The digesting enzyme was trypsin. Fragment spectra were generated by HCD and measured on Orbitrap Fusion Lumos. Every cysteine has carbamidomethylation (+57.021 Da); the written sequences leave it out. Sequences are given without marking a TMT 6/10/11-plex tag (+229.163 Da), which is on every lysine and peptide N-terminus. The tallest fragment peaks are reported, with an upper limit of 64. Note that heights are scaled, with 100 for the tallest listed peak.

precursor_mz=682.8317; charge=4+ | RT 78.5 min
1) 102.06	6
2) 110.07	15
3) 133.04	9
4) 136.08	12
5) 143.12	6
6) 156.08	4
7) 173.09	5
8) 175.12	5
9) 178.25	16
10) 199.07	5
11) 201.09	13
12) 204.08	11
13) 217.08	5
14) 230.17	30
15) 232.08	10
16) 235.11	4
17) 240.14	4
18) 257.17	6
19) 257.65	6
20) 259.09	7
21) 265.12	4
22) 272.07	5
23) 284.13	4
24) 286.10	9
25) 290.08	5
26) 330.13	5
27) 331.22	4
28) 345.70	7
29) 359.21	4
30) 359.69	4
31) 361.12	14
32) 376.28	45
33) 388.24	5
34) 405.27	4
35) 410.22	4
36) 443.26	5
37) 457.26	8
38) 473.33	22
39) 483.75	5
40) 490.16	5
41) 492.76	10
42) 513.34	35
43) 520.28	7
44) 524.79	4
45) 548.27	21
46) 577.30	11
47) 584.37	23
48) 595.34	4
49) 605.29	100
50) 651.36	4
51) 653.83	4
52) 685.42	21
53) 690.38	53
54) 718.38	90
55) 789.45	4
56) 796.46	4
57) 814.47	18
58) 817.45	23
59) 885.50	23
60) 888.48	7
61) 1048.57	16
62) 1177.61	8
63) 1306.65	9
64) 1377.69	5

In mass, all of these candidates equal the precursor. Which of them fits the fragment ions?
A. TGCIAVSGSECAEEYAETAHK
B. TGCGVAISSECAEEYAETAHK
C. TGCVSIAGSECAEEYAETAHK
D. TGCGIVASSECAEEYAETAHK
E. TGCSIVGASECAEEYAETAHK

Option D.

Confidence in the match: firm
Fragment ions: immonium E (102.06), immonium H (110.07), immonium C(cam) (133.04), immonium Y (136.08), int. TA (173.09), int. SE-H2O (199.07), int. AE (201.09), int. CA-CO (204.08), int. SE (217.08), whole tag (230.17), int. CA (232.08), int. YA (235.11), y2++ (257.17), int. EE (259.09), int. EC-H2O (272.07), int. EC (290.08), int. AEE (330.13), b1 (331.22), int. ECA (361.12), y1 (376.28), b2 (388.24), y6++ (443.26), int. ECAE (490.16), y2 (513.34), a3 (520.28), y7++ (524.79), b3 (548.27), a4 (577.30), y3 (584.37), b4 (605.29), y9++ (653.83), y4 (685.42), a5 (690.38), b5 (718.38), a6 (789.45), y5-H2O (796.46), y5 (814.47), b6 (817.45), y6 (885.50), b7 (888.48), y7 (1048.57), y8 (1177.61), y9 (1306.65), y10 (1377.69)